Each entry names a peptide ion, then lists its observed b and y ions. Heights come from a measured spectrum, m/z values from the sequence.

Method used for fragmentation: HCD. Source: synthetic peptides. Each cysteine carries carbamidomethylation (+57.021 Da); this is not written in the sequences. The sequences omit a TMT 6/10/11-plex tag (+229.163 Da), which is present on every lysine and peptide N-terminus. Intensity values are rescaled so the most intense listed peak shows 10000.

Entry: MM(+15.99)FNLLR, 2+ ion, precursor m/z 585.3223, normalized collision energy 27
mz: 175.119, int: 10000, assignment: y1; mz: 288.203, int: 400, assignment: y2;
mz: 361.211, int: 1899, assignment: b1; mz: 401.287, int: 300, assignment: y3;
mz: 508.246, int: 600, assignment: b2; mz: 515.330, int: 300, assignment: y4;
mz: 655.315, int: 200, assignment: b3; mz: 662.398, int: 500, assignment: y5;
mz: 769.357, int: 1000, assignment: b4; mz: 809.434, int: 400, assignment: y6;
mz: 882.442, int: 1700, assignment: b5; mz: 995.526, int: 1801, assignment: b6

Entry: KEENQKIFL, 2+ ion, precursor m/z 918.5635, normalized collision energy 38
mz: 279.170, int: 100, assignment: y2; mz: 544.311, int: 200, assignment: b5^2;
mz: 587.428, int: 2100, assignment: b1; mz: 716.471, int: 1300, assignment: b2;
mz: 722.940, int: 10000, assignment: b6^2; mz: 749.512, int: 900, assignment: y4;
mz: 779.482, int: 5400, assignment: b7^2; mz: 845.513, int: 1600, assignment: b3;
mz: 853.016, int: 2900, assignment: b8^2; mz: 877.571, int: 600, assignment: y5;
mz: 959.556, int: 1600, assignment: b4; mz: 991.614, int: 800, assignment: y6;
mz: 1087.615, int: 1500, assignment: b5; mz: 1120.656, int: 600, assignment: y7;
mz: 1249.699, int: 900, assignment: y8

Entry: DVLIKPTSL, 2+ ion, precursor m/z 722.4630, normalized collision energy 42
mz: 132.102, int: 100, assignment: y1; mz: 219.134, int: 400, assignment: y2;
mz: 320.182, int: 200, assignment: y3; mz: 345.197, int: 8901, assignment: b1;
mz: 417.234, int: 1000, assignment: y4; mz: 444.266, int: 7002, assignment: b2;
mz: 514.349, int: 3899, assignment: b5^2; mz: 557.350, int: 10000, assignment: b3;
mz: 562.876, int: 200, assignment: b6^2; mz: 613.400, int: 600, assignment: b7^2;
mz: 656.916, int: 400, assignment: b8^2; mz: 670.434, int: 4700, assignment: b4;
mz: 774.492, int: 2300, assignment: y5; mz: 887.576, int: 600, assignment: y6;
mz: 1000.660, int: 400, assignment: y7; mz: 1099.729, int: 300, assignment: y8

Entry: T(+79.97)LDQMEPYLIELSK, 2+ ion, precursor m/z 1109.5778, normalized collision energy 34
mz: 376.276, int: 4299, assignment: y1; mz: 411.184, int: 2800, assignment: b1;
mz: 463.308, int: 4800, assignment: y2; mz: 524.268, int: 700, assignment: b2;
mz: 576.392, int: 4199, assignment: y3; mz: 639.295, int: 4399, assignment: b3;
mz: 705.434, int: 3601, assignment: y4; mz: 767.354, int: 1300, assignment: b4;
mz: 818.518, int: 2500, assignment: y5; mz: 898.394, int: 1300, assignment: b5;
mz: 931.603, int: 1400, assignment: y6; mz: 1027.437, int: 3401, assignment: b6;
mz: 1094.666, int: 500, assignment: y7; mz: 1191.719, int: 10000, assignment: y8;
mz: 1320.761, int: 2700, assignment: y9; mz: 1400.637, int: 600, assignment: b9;
mz: 1451.802, int: 1400, assignment: y10; mz: 1579.860, int: 2700, assignment: y11;
mz: 1694.887, int: 1000, assignment: y12; mz: 1807.971, int: 900, assignment: y13

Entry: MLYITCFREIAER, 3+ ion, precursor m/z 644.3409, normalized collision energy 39
mz: 175.119, int: 10000, assignment: y1; mz: 304.162, int: 400, assignment: y2;
mz: 361.211, int: 2700, assignment: b1; mz: 375.199, int: 1200, assignment: y3;
mz: 460.751, int: 800, assignment: y7^2; mz: 474.295, int: 4600, assignment: b2;
mz: 488.283, int: 1899, assignment: y4; mz: 540.766, int: 200, assignment: y8^2;
mz: 591.290, int: 200, assignment: y9^2; mz: 617.325, int: 2200, assignment: y5;
mz: 637.358, int: 7100, assignment: b3; mz: 647.832, int: 600, assignment: y10^2;
mz: 657.849, int: 1100, assignment: b8^2; mz: 722.370, int: 1100, assignment: b9^2;
mz: 729.364, int: 1200, assignment: y11^2; mz: 750.442, int: 2300, assignment: b4;
mz: 778.912, int: 1300, assignment: b10^2; mz: 785.906, int: 1801, assignment: y12^2;
mz: 814.431, int: 1200, assignment: b11^2; mz: 851.490, int: 1300, assignment: b5;
mz: 878.952, int: 2200, assignment: b12^2; mz: 920.495, int: 200, assignment: y7;
mz: 1011.520, int: 300, assignment: b6

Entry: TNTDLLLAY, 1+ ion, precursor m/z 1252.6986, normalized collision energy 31
mz: 331.218, int: 600, assignment: b1; mz: 445.261, int: 600, assignment: b2;
mz: 546.308, int: 700, assignment: b3; mz: 661.335, int: 9102, assignment: b4;
mz: 774.419, int: 7402, assignment: b5; mz: 887.504, int: 10000, assignment: b6;
mz: 1000.588, int: 6499, assignment: b7; mz: 1071.625, int: 3201, assignment: b8